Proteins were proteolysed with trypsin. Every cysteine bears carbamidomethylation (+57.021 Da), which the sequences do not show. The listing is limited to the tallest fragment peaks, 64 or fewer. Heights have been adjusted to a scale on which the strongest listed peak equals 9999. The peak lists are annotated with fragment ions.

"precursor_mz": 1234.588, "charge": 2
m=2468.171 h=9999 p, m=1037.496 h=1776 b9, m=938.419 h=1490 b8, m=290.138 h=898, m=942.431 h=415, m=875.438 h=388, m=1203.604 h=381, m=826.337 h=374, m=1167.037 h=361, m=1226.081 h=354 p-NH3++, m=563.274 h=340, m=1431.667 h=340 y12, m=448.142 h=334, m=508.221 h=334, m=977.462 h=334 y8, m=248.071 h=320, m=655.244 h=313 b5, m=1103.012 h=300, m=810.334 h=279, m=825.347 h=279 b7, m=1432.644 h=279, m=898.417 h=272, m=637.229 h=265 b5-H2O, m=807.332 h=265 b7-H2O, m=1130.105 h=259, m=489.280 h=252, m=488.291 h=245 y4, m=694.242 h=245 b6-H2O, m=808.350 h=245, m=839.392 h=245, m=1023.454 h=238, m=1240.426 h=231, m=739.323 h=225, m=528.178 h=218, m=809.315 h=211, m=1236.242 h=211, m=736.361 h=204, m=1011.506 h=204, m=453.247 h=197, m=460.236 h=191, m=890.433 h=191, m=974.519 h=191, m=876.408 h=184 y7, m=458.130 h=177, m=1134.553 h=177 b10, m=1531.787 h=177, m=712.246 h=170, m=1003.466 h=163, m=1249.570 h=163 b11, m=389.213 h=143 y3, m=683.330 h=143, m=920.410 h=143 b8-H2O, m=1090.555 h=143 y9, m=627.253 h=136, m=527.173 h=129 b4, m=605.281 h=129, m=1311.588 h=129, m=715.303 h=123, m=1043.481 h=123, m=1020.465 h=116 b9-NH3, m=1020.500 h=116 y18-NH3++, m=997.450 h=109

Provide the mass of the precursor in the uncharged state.
2467.161 Da. Working: subtract the proton mass 1.00728 from the m/z, then multiply by 2.

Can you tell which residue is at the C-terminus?
Arginine (R)

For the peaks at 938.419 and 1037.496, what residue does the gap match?
The gap is 99.077, which matches valine (V), residue mass 99.068.

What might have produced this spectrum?
TYM(+15.99)DQGLLVPDELTCDLVVDR
Match confidence: 0.99